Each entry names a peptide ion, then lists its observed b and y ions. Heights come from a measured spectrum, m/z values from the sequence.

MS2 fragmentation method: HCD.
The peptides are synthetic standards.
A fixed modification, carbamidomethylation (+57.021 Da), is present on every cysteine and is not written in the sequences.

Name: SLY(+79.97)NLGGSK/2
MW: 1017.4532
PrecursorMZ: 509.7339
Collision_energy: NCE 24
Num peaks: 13
147.11 4 y1
201.12 34 b2
234.14 3 y2
291.17 6 y3
348.19 20 y4
444.15 8 b3
461.27 6 y5
466.22 25 y8++
558.20 4 b4
575.31 14 y6
671.28 5 b5
818.34 100 y7
931.43 2 y8

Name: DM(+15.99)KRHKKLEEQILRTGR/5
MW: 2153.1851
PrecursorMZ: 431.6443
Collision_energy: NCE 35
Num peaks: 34
175.12 8 y1
232.14 6 y2
239.16 1 y6+++
245.15 11 y4++
263.07 2 b2
274.14 2 b4++
301.69 62 y5++
314.18 1 b7+++
333.19 16 y3
342.67 2 b5++
351.87 3 b8+++
358.23 100 y6++
394.89 3 b9+++
405.57 1 y10+++
406.71 4 b6++
422.26 80 y7++
437.90 4 b10+++
448.26 5 y11+++
470.76 5 b7++
480.59 3 b11+++
486.78 56 y8++
489.29 1 y4
490.96 4 y12+++
527.30 2 b8++
536.65 5 y13+++
551.30 29 y9++
588.68 1 y14+++
591.82 2 b9++
607.85 19 y10++
631.38 1 y15+++
656.35 2 b10++
671.89 6 y11++
720.37 1 b11++
735.94 1 y12++

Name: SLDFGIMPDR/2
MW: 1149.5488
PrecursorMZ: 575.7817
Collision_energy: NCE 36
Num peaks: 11
175.12 51 y1
201.12 55 b2
290.15 3 y2
316.15 51 b3
387.20 46 y3
518.24 61 y4
520.24 4 b5
631.32 27 y5
688.34 100 y6
835.41 74 y7
950.44 83 y8

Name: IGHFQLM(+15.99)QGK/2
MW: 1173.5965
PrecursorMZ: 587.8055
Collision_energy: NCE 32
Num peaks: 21
147.11 13 y1
171.11 6 b2
204.13 34 y2
308.17 90 b3
332.19 18 y3
422.21 1 b7++
455.24 14 b4
479.23 23 y4
502.75 100 y8++
514.75 2 b9++
531.26 62 y9++
583.30 24 b5
592.31 23 y5
696.38 16 b6
720.37 34 y6
843.42 10 b7
867.44 71 y7
971.48 4 b8
1004.50 4 y8
1028.50 4 b9
1061.52 4 y9

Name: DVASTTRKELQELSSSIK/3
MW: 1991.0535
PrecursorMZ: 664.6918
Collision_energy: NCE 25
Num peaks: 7
147.11 20 y1
215.10 30 b2
551.30 10 b10++
810.45 10 y14++
853.97 40 y15++
866.94 10 b16++
889.49 100 y16++

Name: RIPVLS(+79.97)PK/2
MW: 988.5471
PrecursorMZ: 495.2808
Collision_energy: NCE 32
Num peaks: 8
147.11 20 y1
244.17 100 y2
270.19 26 b2
290.20 3 b5++
411.16 7 y3
466.31 60 b4
579.40 43 b5
720.37 10 y6

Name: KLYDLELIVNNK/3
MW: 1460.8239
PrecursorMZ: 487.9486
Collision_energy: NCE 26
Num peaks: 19
147.11 2 y1
237.64 3 y4++
242.19 1 b2
261.16 8 y2
294.18 11 y5++
350.72 6 y6++
375.20 25 y3
381.71 3 b6++
405.25 3 b3
438.25 1 b7++
474.27 100 y4
520.28 18 b4
587.35 61 y5
633.36 32 b5
700.44 31 y6
762.40 62 b6
829.48 4 y7
875.49 41 b7
988.57 4 b8

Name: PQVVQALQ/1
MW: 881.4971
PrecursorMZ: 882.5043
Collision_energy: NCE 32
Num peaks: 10
147.08 11 y1
226.12 86 b2
260.16 10 y2
325.19 100 b3
331.20 3 y3
424.26 43 b4
459.26 7 y4
552.31 19 b5
623.35 36 b6
736.44 10 b7

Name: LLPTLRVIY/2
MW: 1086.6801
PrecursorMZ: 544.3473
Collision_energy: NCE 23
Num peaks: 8
182.08 2 y1
227.18 11 b2
431.26 100 y7++
453.81 1 b8++
487.81 1 y8++
793.53 1 b7
861.52 28 y7
906.61 1 b8